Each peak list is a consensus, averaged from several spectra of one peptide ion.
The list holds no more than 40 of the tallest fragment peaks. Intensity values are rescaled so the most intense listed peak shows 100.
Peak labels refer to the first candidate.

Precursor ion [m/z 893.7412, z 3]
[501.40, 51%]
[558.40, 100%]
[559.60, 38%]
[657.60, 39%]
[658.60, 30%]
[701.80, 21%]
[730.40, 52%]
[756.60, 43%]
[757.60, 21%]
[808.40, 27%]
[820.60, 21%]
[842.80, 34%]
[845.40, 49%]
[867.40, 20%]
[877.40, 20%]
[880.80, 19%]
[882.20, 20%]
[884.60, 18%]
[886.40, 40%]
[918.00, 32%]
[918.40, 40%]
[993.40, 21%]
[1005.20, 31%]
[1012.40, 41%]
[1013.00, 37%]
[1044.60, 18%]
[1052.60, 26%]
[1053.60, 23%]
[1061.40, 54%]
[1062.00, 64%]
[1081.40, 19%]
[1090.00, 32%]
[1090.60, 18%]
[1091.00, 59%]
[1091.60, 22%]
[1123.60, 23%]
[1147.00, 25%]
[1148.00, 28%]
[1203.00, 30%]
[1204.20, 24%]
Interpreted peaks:
mz,ion
501.40,y4
558.40,y5
657.60,y6
756.60,y7
918.40,y17^2
1090.60,y20^2
730.40,b6
1061.40,b19^2
1090.00,b20^2
1203.00,b22^2
1052.60,b19-H2O^2
845.40,b7 or b15^2
559.60,y5 13C
757.60,y7 13C
Putative peptide: LEEQDDDPTDNEAGC(cam)SFVVGLIQK
ID confidence: probable, 90%
Modified residues: carbamidomethylation on C15; Elemental formula: C112H175N29O45S; Calculated monoisotopic mass: 2678.2018 Da; Residues the ladder does not order: L1-Q4, P8-F17, Q23-K24

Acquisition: Derived from Danio rerio. The fragments were produced by CID. Fragment tolerance: 0.5 m/z.